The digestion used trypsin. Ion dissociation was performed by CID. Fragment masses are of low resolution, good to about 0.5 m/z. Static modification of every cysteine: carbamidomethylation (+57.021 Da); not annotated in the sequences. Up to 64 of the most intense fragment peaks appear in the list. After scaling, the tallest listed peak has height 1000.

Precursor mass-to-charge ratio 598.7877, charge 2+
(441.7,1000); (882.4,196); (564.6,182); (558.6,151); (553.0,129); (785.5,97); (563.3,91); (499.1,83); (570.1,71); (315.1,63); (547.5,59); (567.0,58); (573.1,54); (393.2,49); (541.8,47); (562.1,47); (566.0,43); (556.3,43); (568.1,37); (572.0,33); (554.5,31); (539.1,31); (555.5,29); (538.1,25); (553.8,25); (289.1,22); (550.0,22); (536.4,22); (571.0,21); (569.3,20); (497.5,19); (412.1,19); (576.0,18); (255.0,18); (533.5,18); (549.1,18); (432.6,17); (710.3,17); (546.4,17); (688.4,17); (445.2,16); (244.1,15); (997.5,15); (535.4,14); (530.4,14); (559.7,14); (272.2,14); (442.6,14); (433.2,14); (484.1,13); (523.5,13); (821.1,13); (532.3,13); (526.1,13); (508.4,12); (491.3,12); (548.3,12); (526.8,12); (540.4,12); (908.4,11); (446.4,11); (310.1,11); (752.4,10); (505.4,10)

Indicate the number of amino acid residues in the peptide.
11 amino acid residues.

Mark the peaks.
y2 at 289.1, b4 at 315.1, y6++ at 393.2, y7++ at 441.7, y8++ at 499.1, y4-NH3 at 556.3, y10++ at 563.3, y4 at 573.1, y6 at 785.5, y7 at 882.4

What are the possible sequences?
AGADPPDQK(fo)NR
Conf.: 0.90

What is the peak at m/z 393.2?
mz=393.2; ion=y6++; description=the last 6 residues (PDQKNR), charge 2+